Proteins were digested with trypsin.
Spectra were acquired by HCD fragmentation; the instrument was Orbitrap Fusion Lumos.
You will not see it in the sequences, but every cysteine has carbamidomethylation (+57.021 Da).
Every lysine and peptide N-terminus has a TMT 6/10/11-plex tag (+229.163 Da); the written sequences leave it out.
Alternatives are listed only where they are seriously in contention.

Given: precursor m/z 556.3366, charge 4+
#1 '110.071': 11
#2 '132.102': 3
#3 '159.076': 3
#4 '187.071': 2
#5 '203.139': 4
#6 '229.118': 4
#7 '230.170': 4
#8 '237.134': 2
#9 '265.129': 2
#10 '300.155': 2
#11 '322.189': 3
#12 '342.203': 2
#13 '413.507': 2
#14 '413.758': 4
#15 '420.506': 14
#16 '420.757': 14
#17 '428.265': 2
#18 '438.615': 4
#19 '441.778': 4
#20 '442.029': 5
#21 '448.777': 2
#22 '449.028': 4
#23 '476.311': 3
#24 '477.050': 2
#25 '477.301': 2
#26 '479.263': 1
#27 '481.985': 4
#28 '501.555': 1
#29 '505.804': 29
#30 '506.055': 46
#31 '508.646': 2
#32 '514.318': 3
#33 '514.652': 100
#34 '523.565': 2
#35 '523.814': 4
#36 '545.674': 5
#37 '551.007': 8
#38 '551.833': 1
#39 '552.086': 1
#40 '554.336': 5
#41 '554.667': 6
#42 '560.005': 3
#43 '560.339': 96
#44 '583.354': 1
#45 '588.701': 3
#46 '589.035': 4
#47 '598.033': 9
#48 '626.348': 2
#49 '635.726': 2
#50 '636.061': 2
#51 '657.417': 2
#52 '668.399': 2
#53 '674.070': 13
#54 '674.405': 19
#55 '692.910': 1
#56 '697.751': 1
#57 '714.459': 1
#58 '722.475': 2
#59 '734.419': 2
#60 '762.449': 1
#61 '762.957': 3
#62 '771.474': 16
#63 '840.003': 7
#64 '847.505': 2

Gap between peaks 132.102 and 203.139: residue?
The residue matching the gap of 71.037 is alanine (A), residue mass 71.037.

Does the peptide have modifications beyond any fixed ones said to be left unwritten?
None to report.

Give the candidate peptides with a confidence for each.
RQELVTKIDHILDAL (almost certain)

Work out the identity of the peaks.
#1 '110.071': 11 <immonium H>
#2 '132.102': 3 <y1+>
#3 '159.076': 3 <internal-DA-CO>
#4 '187.071': 2 <internal-DA>
#5 '203.139': 4 <y2+>
#6 '229.118': 4 <internal-ID>
#7 '230.170': 4 <whole tag>
#8 '237.134': 2 <none>
#9 '265.129': 2 <none>
#10 '300.155': 2 <y3-H2O+>
#11 '322.189': 3 <b3++>
#12 '342.203': 2 <internal-ELV>
#13 '413.507': 2 <none>
#14 '413.758': 4 <none>
#15 '420.506': 14 <none>
#16 '420.757': 14 <none>
#17 '428.265': 2 <b5++>
#18 '438.615': 4 <b7+++>
#19 '441.778': 4 <none>
#20 '442.029': 5 <none>
#21 '448.777': 2 <none>
#22 '449.028': 4 <none>
#23 '476.311': 3 <b8+++>
#24 '477.050': 2 <none>
#25 '477.301': 2 <none>
#26 '479.263': 1 <internal-IDHI>
#27 '481.985': 4 <none>
#28 '501.555': 1 <none>
#29 '505.804': 29 <none>
#30 '506.055': 46 <none>
#31 '508.646': 2 <none>
#32 '514.318': 3 <none>
#33 '514.652': 100 <b9+++>
#34 '523.565': 2 <none>
#35 '523.814': 4 <none>
#36 '545.674': 5 <none>
#37 '551.007': 8 <none>
#38 '551.833': 1 <precursor-H2O++++>
#39 '552.086': 1 <precursor-NH3++++>
#40 '554.336': 5 <none>
#41 '554.667': 6 <none>
#42 '560.005': 3 <none>
#43 '560.339': 96 <b10+++>
#44 '583.354': 1 <none>
#45 '588.701': 3 <none>
#46 '589.035': 4 <none>
#47 '598.033': 9 <b11+++>
#48 '626.348': 2 <b3-NH3+>
#49 '635.726': 2 <b12+++>
#50 '636.061': 2 <b12+++ 13C>
#51 '657.417': 2 <b7++>
#52 '668.399': 2 <none>
#53 '674.070': 13 <b13+++>
#54 '674.405': 19 <b13+++ 13C>
#55 '692.910': 1 <none>
#56 '697.751': 1 <b14+++>
#57 '714.459': 1 <none>
#58 '722.475': 2 <none>
#59 '734.419': 2 <none>
#60 '762.449': 1 <none>
#61 '762.957': 3 <b9-NH3++>
#62 '771.474': 16 <b9++>
#63 '840.003': 7 <b10++>
#64 '847.505': 2 <none>